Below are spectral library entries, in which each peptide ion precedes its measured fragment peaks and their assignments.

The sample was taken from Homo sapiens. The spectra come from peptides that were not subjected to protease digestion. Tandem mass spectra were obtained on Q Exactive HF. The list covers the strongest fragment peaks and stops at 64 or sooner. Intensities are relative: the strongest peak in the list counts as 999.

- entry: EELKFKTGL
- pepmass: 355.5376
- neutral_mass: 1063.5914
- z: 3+
│ ProductMz │ Abund │ label │
│ 74.061 │ 51 │ T immonium │
│ 83.684 │ 164 │  │
│ 84.045 │ 189 │ E-H2O immonium │
│ 84.082 │ 311 │ K-NH3 immonium │
│ 86.097 │ 999 │ L/I immonium │
│ 91.058 │ 277 │  │
│ 97.065 │ 37 │  │
│ 100.113 │ 221 │  │
│ 102.056 │ 58 │ a1 │
│ 117.092 │ 48 │  │
│ 120.081 │ 902 │ F immonium │
│ 123.081 │ 49 │  │
│ 129.103 │ 701 │  │
│ 130.745 │ 60 │  │
│ 130.755 │ 126 │  │
│ 130.769 │ 63 │  │
│ 132.102 │ 90 │ y1 │
│ 136.076 │ 189 │  │
│ 140.144 │ 42 │  │
│ 165.055 │ 80 │  │
│ 166.087 │ 169 │  │
│ 169.087 │ 39 │  │
│ 175.133 │ 38 │  │
│ 182.082 │ 83 │  │
│ 183.113 │ 56 │  │
│ 195.077 │ 40 │  │
│ 201.124 │ 41 │ y4-NH3 2+ │
│ 213.088 │ 45 │  │
│ 241.083 │ 58 │ b2-H2O │
│ 242.187 │ 45 │  │
│ 268.979 │ 63 │  │
│ 276.171 │ 85 │  │
│ 278.846 │ 42 │  │
│ 285.011 │ 545 │  │
│ 303.021 │ 63 │  │
│ 319.154 │ 41 │  │
│ 321.135 │ 36 │  │
│ 331.224 │ 44 │  │
│ 337.165 │ 48 │  │
│ 339.232 │ 69 │  │
│ 373.082 │ 109 │  │
│ 380.757 │ 39 │  │
│ 411.729 │ 48 │  │
│ 418.268 │ 89 │ y4 │
│ 429.272 │ 77 │  │
│ 434.241 │ 46 │ FKTG internal │
│ 441.259 │ 67 │  │
│ 449.246 │ 52 │  │
│ 452.288 │ 84 │  │
│ 523.022 │ 37 │  │
│ 562.336 │ 53 │  │
│ 565.336 │ 271 │ y5 │
│ 596.316 │ 105 │  │
│ 646.359 │ 36 │  │
│ 671.409 │ 47 │  │
│ 676.404 │ 275 │ y6-NH3 │
│ 693.431 │ 320 │ y6 │
│ 772.447 │ 79 │  │
│ 794.480 │ 99 │  │
│ 796.436 │ 154 │  │
│ 863.500 │ 136 │  │
│ 880.526 │ 64 │  │
│ 915.494 │ 285 │ b8-H2O │
│ 917.546 │ 125 │ y8-H2O │
ID confidence: 98%

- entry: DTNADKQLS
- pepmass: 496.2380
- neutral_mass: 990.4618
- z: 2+
│ ProductMz │ Abund │ label │
│ 70.066 │ 266 │  │
│ 72.081 │ 124 │  │
│ 74.061 │ 46 │ T immonium │
│ 74.097 │ 40 │  │
│ 83.701 │ 109 │  │
│ 83.707 │ 62 │  │
│ 84.045 │ 133 │ Q-NH3 immonium │
│ 84.081 │ 506 │ K-NH3 immonium │
│ 86.097 │ 486 │ L/I immonium │
│ 87.045 │ 95 │  │
│ 102.055 │ 47 │  │
│ 106.050 │ 189 │ y1 │
│ 110.072 │ 68 │  │
│ 129.103 │ 693 │  │
│ 130.770 │ 40 │  │
│ 130.777 │ 43 │  │
│ 130.784 │ 115 │  │
│ 130.794 │ 51 │  │
│ 136.076 │ 90 │  │
│ 142.086 │ 44 │  │
│ 144.066 │ 107 │  │
│ 173.104 │ 120 │  │
│ 175.072 │ 143 │  │
│ 182.081 │ 49 │  │
│ 189.087 │ 226 │ a2 │
│ 199.071 │ 63 │ b2-H2O │
│ 199.217 │ 37 │  │
│ 201.135 │ 100 │  │
│ 217.082 │ 146 │ b2 │
│ 219.134 │ 47 │ y2 │
│ 226.155 │ 102 │  │
│ 244.129 │ 55 │  │
│ 281.197 │ 55 │  │
│ 313.114 │ 45 │ b3-H2O │
│ 331.125 │ 41 │ b3 │
│ 350.914 │ 43 │  │
│ 352.893 │ 42 │  │
│ 366.095 │ 754 │  │
│ 368.925 │ 38 │  │
│ 370.905 │ 126 │  │
│ 384.195 │ 61 │  │
│ 391.977 │ 999 │  │
│ 396.007 │ 37 │  │
│ 402.162 │ 73 │ b4 │
│ 408.902 │ 123 │  │
│ 409.988 │ 344 │  │
│ 424.932 │ 127 │  │
│ 426.912 │ 48 │  │
│ 442.011 │ 108 │  │
│ 443.222 │ 41 │  │
│ 460.000 │ 425 │  │
│ 460.612 │ 42 │  │
│ 475.287 │ 50 │ y4 │
│ 478.012 │ 558 │  │
│ 478.189 │ 138 │  │
│ 523.151 │ 40 │  │
│ 556.309 │ 39 │  │
│ 557.268 │ 55 │  │
│ 585.382 │ 41 │  │
│ 590.311 │ 37 │ y5 │
│ 645.287 │ 44 │ b6 │
│ 661.349 │ 51 │ y6 │
│ 670.352 │ 51 │  │
│ 773.342 │ 181 │ b7 │
ID confidence: 99%

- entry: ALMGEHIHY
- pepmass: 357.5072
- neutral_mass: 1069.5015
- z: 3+
│ ProductMz │ Abund │ label │
│ 83.688 │ 53 │  │
│ 83.702 │ 198 │  │
│ 83.710 │ 128 │  │
│ 86.097 │ 999 │ L/I immonium │
│ 88.076 │ 234 │  │
│ 91.058 │ 115 │  │
│ 93.055 │ 40 │  │
│ 97.065 │ 41 │  │
│ 100.113 │ 184 │  │
│ 102.055 │ 100 │ E immonium │
│ 102.092 │ 31 │  │
│ 104.053 │ 492 │ M immonium │
│ 110.072 │ 188 │ H immonium │
│ 113.060 │ 28 │  │
│ 120.081 │ 53 │  │
│ 123.081 │ 35 │  │
│ 123.092 │ 60 │  │
│ 130.747 │ 32 │  │
│ 130.763 │ 33 │  │
│ 130.774 │ 83 │  │
│ 130.786 │ 195 │  │
│ 130.799 │ 85 │  │
│ 130.811 │ 38 │  │
│ 136.076 │ 220 │ Y immonium │
│ 157.127 │ 38 │  │
│ 157.134 │ 624 │ a2 │
│ 165.055 │ 51 │  │
│ 168.359 │ 28 │  │
│ 169.086 │ 34 │  │
│ 169.134 │ 175 │  │
│ 170.329 │ 29 │  │
│ 182.081 │ 121 │ y1 │
│ 185.129 │ 98 │ b2 │
│ 189.070 │ 42 │ MG internal │
│ 209.040 │ 107 │  │
│ 213.185 │ 64 │  │
│ 217.137 │ 111 │  │
│ 233.119 │ 37 │  │
│ 251.150 │ 60 │ HI internal │
│ 271.843 │ 28 │  │
│ 285.010 │ 41 │  │
│ 293.138 │ 35 │  │
│ 295.085 │ 41 │  │
│ 313.096 │ 44 │  │
│ 319.140 │ 202 │ y2 │
│ 323.113 │ 37 │  │
│ 323.148 │ 66 │  │
│ 324.130 │ 99 │ GEH internal │
│ 341.160 │ 53 │  │
│ 343.180 │ 36 │  │
│ 432.223 │ 51 │ y3 │
│ 437.213 │ 96 │ GEHI internal │
│ 523.141 │ 73 │  │
│ 540.261 │ 41 │  │
│ 569.288 │ 56 │ y4 │
│ 571.013 │ 54 │  │
│ 573.004 │ 187 │  │
│ 574.274 │ 68 │  │
│ 630.010 │ 46 │  │
│ 705.314 │ 62 │  │
│ 755.347 │ 253 │ y6 │
│ 886.377 │ 66 │ y7 │
│ 956.686 │ 50 │  │
│ 1020.122 │ 52 │  │
ID confidence: 99%

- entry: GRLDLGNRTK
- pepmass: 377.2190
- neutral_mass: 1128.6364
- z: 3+
│ ProductMz │ Abund │ label │
│ 83.672 │ 37 │  │
│ 83.680 │ 72 │  │
│ 84.082 │ 79 │ K-NH3 immonium │
│ 86.097 │ 212 │ L/I immonium │
│ 87.056 │ 18 │ N immonium │
│ 88.076 │ 20 │  │
│ 100.113 │ 36 │  │
│ 104.053 │ 18 │  │
│ 110.072 │ 44 │  │
│ 120.081 │ 30 │  │
│ 129.103 │ 130 │ y1-H2O │
│ 130.086 │ 26 │ y1-NH3 │
│ 130.736 │ 23 │  │
│ 130.746 │ 74 │  │
│ 136.076 │ 106 │  │
│ 147.113 │ 23 │ y1 │
│ 149.024 │ 17 │  │
│ 150.059 │ 28 │  │
│ 167.082 │ 29 │  │
│ 175.119 │ 20 │  │
│ 182.081 │ 19 │  │
│ 197.104 │ 28 │ b2-NH3 │
│ 203.103 │ 26 │  │
│ 211.181 │ 17 │  │
│ 214.130 │ 29 │ b2 │
│ 237.135 │ 16 │  │
│ 240.134 │ 19 │  │
│ 251.103 │ 32 │  │
│ 288.167 │ 20 │ y5 2+ │
│ 354.201 │ 19 │  │
│ 364.201 │ 31 │  │
│ 371.547 │ 33 │ precursor-NH3 3+ │
│ 383.277 │ 36 │  │
│ 384.235 │ 36 │  │
│ 432.746 │ 22 │ b8-H2O 2+ │
│ 441.264 │ 48 │  │
│ 442.243 │ 298 │ b4 │
│ 442.277 │ 36 │  │
│ 474.244 │ 19 │  │
│ 476.282 │ 53 │  │
│ 482.306 │ 16 │  │
│ 488.770 │ 16 │  │
│ 489.280 │ 72 │  │
│ 492.275 │ 22 │ b9 2+ │
│ 500.793 │ 30 │  │
│ 512.318 │ 24 │  │
│ 518.304 │ 40 │ y4 │
│ 523.003 │ 21 │  │
│ 527.332 │ 71 │ a5 │
│ 537.297 │ 30 │  │
│ 539.332 │ 74 │  │
│ 555.325 │ 28 │ b5 │
│ 558.303 │ 44 │ y5-NH3 │
│ 575.328 │ 180 │ y5 │
│ 612.348 │ 20 │ b6 │
│ 620.365 │ 24 │  │
│ 637.391 │ 148 │  │
│ 688.411 │ 152 │ y6 │
│ 696.427 │ 160 │  │
│ 724.422 │ 105 │  │
│ 955.547 │ 34 │  │
│ 1001.548 │ 129 │  │
│ 1029.619 │ 50 │  │
│ 1129.660 │ 999 │  │
ID confidence: 99%

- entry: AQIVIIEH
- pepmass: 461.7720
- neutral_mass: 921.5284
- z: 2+
│ ProductMz │ Abund │ label │
│ 70.066 │ 265 │  │
│ 72.082 │ 497 │ V immonium │
│ 74.061 │ 65 │  │
│ 74.097 │ 94 │  │
│ 83.705 │ 101 │  │
│ 83.711 │ 64 │  │
│ 84.045 │ 48 │ E-H2O immonium │
│ 84.082 │ 393 │  │
│ 86.097 │ 344 │ L/I immonium │
│ 88.077 │ 102 │  │
│ 120.081 │ 198 │  │
│ 123.081 │ 70 │  │
│ 129.103 │ 999 │  │
│ 130.775 │ 63 │  │
│ 130.791 │ 110 │  │
│ 130.803 │ 78 │  │
│ 136.076 │ 268 │  │
│ 156.077 │ 227 │ y1 │
│ 169.087 │ 83 │  │
│ 169.134 │ 64 │  │
│ 171.114 │ 57 │  │
│ 177.136 │ 193 │  │
│ 182.082 │ 117 │  │
│ 199.218 │ 55 │  │
│ 200.104 │ 379 │ b2 │
│ 213.160 │ 61 │  │
│ 216.135 │ 142 │  │
│ 219.136 │ 125 │  │
│ 231.125 │ 54 │  │
│ 235.145 │ 142 │  │
│ 247.145 │ 144 │ y4-H2O 2+ │
│ 263.140 │ 83 │  │
│ 265.156 │ 50 │  │
│ 267.109 │ 74 │ y2-H2O │
│ 284.161 │ 55 │  │
│ 285.120 │ 122 │ y2 │
│ 299.172 │ 47 │  │
│ 313.188 │ 42 │ b3 │
│ 321.182 │ 346 │  │
│ 326.245 │ 52 │ IVI internal │
│ 329.103 │ 64 │  │
│ 331.166 │ 179 │  │
│ 341.019 │ 71 │  │
│ 359.029 │ 629 │  │
│ 365.146 │ 226 │  │
│ 391.140 │ 43 │  │
│ 391.174 │ 40 │  │
│ 393.250 │ 48 │  │
│ 398.204 │ 122 │ y3 │
│ 405.256 │ 106 │  │
│ 409.151 │ 82 │  │
│ 409.186 │ 71 │  │
│ 429.089 │ 273 │  │
│ 444.168 │ 49 │  │
│ 455.287 │ 41 │ VIIE internal │
│ 479.826 │ 45 │  │
│ 497.835 │ 64 │  │
│ 511.288 │ 74 │ y4 │
│ 610.357 │ 59 │ y5 │
│ 623.367 │ 110 │  │
│ 628.362 │ 42 │  │
│ 723.441 │ 52 │ y6 │
│ 853.321 │ 53 │  │
│ 923.355 │ 112 │  │
ID confidence: 99%

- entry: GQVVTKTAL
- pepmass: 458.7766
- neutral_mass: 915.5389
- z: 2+
│ ProductMz │ Abund │ label │
│ 70.066 │ 118 │  │
│ 71.050 │ 27 │  │
│ 72.081 │ 149 │ V immonium │
│ 74.061 │ 30 │ T immonium │
│ 75.056 │ 276 │  │
│ 83.695 │ 35 │  │
│ 83.700 │ 78 │  │
│ 84.081 │ 179 │ K-NH3 immonium │
│ 86.097 │ 280 │ L/I immonium │
│ 87.045 │ 33 │  │
│ 88.077 │ 29 │  │
│ 89.060 │ 78 │  │
│ 100.113 │ 27 │  │
│ 102.056 │ 31 │  │
│ 110.072 │ 42 │  │
│ 120.081 │ 76 │  │
│ 129.066 │ 129 │  │
│ 129.103 │ 411 │  │
│ 130.769 │ 28 │  │
│ 130.780 │ 72 │  │
│ 132.102 │ 120 │ y1 │
│ 133.086 │ 89 │  │
│ 136.076 │ 47 │  │
│ 141.066 │ 79 │  │
│ 152.035 │ 45 │  │
│ 167.083 │ 49 │  │
│ 169.061 │ 395 │ b2-NH3 │
│ 171.149 │ 51 │ VV-CO internal │
│ 173.093 │ 37 │ TA internal │
│ 173.129 │ 45 │ VT-CO internal │
│ 183.113 │ 29 │ VT-H2O internal │
│ 186.087 │ 999 │ b2 │
│ 199.145 │ 32 │ VV internal │
│ 201.124 │ 35 │ VT internal │
│ 203.139 │ 57 │ y2 │
│ 208.028 │ 60 │  │
│ 230.150 │ 235 │ TK internal │
│ 240.135 │ 66 │  │
│ 268.130 │ 30 │ b3-NH3 │
│ 271.086 │ 38 │  │
│ 285.156 │ 190 │ b3 │
│ 300.192 │ 34 │ VVT internal │
│ 315.178 │ 35 │  │
│ 327.087 │ 143 │  │
│ 329.218 │ 30 │ VTK internal │
│ 331.198 │ 39 │ TKT internal │
│ 367.068 │ 94 │  │
│ 385.079 │ 51 │  │
│ 402.236 │ 35 │ TKTA internal │
│ 428.286 │ 42 │ VVTK internal │
│ 430.266 │ 71 │ y8 2+ │
│ 432.283 │ 123 │ y4 │
│ 477.823 │ 68 │  │
│ 483.295 │ 48 │  │
│ 493.314 │ 29 │  │
│ 495.835 │ 125 │  │
│ 501.302 │ 67 │  │
│ 511.324 │ 30 │  │
│ 529.335 │ 57 │  │
│ 533.329 │ 259 │ y5 │
│ 600.374 │ 33 │  │
│ 632.398 │ 193 │ y6 │
│ 731.466 │ 105 │ y7 │
│ 917.245 │ 82 │  │
ID confidence: 99%